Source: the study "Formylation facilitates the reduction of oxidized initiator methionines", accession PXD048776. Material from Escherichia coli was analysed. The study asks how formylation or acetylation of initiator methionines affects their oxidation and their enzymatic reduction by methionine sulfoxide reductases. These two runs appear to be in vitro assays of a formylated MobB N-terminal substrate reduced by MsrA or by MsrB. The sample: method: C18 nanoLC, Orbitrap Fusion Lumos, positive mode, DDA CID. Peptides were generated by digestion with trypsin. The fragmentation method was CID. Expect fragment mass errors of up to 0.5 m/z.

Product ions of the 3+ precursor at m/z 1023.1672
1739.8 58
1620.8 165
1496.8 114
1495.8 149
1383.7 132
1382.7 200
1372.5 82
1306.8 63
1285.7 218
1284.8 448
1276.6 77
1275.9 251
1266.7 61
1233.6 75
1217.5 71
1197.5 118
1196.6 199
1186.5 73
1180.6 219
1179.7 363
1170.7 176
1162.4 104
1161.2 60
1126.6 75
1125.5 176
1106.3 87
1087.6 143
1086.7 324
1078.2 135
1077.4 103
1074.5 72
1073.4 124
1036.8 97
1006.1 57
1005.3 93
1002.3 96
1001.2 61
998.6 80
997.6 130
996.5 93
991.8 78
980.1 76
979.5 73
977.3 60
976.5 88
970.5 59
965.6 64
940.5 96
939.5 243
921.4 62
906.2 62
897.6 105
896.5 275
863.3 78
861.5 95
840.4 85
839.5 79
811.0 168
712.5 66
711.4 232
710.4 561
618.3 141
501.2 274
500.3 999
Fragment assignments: y4 = 500.3 | y7 = 839.5 | y8 = 896.5 | y9 = 997.6 | y18²⁺ = 1036.8 | b9 = 939.5 | b10 = 996.5 | b11 = 1125.5 | b12 = 1196.6 | b13 = 1382.7 | b14 = 1495.8 | b16 = 1739.8 | b17²⁺ = 906.2 | b20²⁺ = 1086.7 | b24²⁺ = 1284.8 | b9-H2O = 921.4 | b16-H2O²⁺ = 861.5 | b18-H2O²⁺ = 970.5 | b20-H2O²⁺ = 1077.4 | b21-H2O²⁺ = 1106.3 | b24-H2O²⁺ = 1275.9 | y6 or b7 = 710.4 | b22-H2O²⁺ or y21-H2O²⁺ = 1170.7 | y21²⁺ or b22²⁺ = 1179.7 | y4+i = 501.2 | y8+i = 897.6 | b9+i = 940.5 | y9+i = 998.6 | b11+i = 1126.6 | b12+i = 1197.5 | b13+i = 1383.7 | b14+i = 1496.8
Rank 1: VPVDGEITQGEAWLDEAM(ox)LTGEPIPQQK - 90%
Mods: oxidation on M18
Chemical formula: C134H211N33O47S
Calculated mass: 3066.4856 Da
Intensity explained: 66%
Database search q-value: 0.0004
Protein's organism: Escherichia coli
Stretches of unproven order: V1-Q9, D15-E16, M18-L19, E22-I24, P25-K28